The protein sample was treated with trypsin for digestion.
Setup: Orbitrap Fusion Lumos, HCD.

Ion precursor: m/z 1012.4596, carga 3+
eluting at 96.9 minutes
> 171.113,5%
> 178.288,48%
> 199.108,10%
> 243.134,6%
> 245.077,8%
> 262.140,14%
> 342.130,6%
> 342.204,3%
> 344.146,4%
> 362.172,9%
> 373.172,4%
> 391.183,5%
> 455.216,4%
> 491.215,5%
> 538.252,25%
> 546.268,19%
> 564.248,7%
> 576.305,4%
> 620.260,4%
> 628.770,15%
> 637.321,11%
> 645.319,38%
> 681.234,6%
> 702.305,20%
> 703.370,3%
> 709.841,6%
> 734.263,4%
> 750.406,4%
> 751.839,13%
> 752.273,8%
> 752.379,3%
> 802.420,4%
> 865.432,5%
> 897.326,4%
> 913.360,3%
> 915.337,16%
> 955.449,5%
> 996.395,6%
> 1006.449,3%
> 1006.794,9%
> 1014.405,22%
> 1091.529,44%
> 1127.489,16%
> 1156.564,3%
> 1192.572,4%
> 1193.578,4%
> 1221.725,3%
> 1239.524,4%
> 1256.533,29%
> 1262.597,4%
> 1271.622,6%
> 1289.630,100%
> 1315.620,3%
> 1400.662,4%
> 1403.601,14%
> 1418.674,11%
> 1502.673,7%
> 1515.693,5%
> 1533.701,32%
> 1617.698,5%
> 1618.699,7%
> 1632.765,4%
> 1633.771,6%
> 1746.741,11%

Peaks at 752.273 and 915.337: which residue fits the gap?
A gap of 163.064 fits tyrosine (Y), residue mass 163.063.

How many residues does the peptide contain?
27 residues.

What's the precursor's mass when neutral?
Result 3034.357 Da; calc: (m/z − 1.00728) × 3.

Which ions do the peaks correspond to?
262.140: y2+; 391.183: y3+; 538.252: y4+; 637.321: y5+; 750.406: y6+; 865.432: y7+; 1091.529: y9+; 546.268: y9++; 1192.572: y10+; 1289.630: y11+; 645.319: y11++; 1418.674: y12+; 709.841: y12++; 1533.701: y13+; 1632.765: y14+; 1315.620: y23++; 681.234: b7+; 752.273: b8+; 915.337: b9+; 1014.405: b10+; 1127.489: b11+; 1256.533: b12+; 1403.601: b13+; 1502.673: b14+; 1617.698: b15+; 1746.741: b16+; 373.172: y3-H2O+; 1271.622: y11-H2O+; 1400.662: y12-H2O+; 1515.693: y13-H2O+; 734.263: b8-H2O+; 897.326: b9-H2O+; 996.395: b10-H2O+; 1006.449: precursor-H2O+++; 171.113: internal-PT-CO; 199.108: internal-PT; 243.134: internal-LE; 245.077: internal-DE; 342.130: internal-DEP; 342.204: internal-VLE; 344.146: internal-VDE; 362.172: internal-FVD; 455.216: internal-PEDI; 491.215: internal-EFVD; 1193.578: y10+ isotope; 1618.699: b15+ isotope; 1633.771: y14+ isotope

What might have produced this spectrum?
TSGC[Carbamidomethyl]SGMAYVLEFVDEPTPEDIVFEDK
Estimated confidence: very strong
Not ruled out: none in contention